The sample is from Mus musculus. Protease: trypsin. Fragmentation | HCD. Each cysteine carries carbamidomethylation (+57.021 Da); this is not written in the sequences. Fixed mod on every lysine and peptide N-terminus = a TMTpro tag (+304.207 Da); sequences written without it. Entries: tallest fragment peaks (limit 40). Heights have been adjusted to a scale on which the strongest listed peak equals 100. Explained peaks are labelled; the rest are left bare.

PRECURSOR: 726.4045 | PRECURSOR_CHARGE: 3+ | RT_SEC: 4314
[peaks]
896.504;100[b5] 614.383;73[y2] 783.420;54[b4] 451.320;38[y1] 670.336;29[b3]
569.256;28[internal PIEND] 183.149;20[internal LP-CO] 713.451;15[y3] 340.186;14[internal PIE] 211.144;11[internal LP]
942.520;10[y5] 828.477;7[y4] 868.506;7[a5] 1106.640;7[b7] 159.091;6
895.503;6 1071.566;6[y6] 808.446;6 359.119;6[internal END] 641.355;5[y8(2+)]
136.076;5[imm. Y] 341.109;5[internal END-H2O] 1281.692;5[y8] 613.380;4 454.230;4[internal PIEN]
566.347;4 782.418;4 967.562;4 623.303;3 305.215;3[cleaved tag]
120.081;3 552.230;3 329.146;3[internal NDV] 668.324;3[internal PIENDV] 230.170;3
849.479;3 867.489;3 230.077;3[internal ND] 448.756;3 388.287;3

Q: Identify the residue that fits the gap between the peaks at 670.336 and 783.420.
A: Here the gap is 113.084, a match for leucine or isoleucine (L/I) with its residue mass of 113.084.

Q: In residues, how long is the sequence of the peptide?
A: 13 residues long.

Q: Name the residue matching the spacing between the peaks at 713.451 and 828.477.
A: The spacing of 115.026 matches aspartate (D), whose residue mass is 115.027.

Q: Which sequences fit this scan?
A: SYDLLPIENDVYK
Reliability: almost certain

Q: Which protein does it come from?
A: Syntaxin-binding protein 1 (Stxbp1, O08599), residues 253 to 265.

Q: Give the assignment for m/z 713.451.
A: mz=713.451; ion=y3; description=the last 3 residues (VYK), charge 1+

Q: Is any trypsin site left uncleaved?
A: Missed sites: 0.

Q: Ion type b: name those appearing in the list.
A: b3, b4, b5 and b7.